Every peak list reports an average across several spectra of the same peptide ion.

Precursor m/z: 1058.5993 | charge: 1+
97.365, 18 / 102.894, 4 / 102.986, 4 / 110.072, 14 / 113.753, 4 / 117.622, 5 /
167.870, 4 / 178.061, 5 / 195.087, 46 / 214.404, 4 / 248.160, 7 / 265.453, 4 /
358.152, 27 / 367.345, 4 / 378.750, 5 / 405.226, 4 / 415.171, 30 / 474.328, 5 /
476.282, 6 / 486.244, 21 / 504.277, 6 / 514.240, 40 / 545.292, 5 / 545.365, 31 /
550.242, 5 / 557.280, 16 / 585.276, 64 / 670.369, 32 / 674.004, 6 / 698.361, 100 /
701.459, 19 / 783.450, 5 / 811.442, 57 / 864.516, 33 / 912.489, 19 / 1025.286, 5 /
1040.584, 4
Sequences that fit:
1. GHYGVALLTK [99%]
Molecular formula: C49H79N13O13; Calculated mass: 1057.5920 Da; Source protein: Exodeoxyribonuclease III (xthA, P09030)
Fragment matches:
110.07 immonium H
195.09 b2
248.16 y2
358.15 b3
415.17 b4
474.33 y4
486.24 a5
514.24 b5
545.37 y5
557.28 a6
585.28 b6
670.37 a7
698.36 b7
701.46 y7
783.45 a8
811.44 b8
864.52 y8
912.49 b9
1040.58 precursor-H2O

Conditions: The sample was taken from Escherichia coli. The technique used to fragment the peptides was HCD.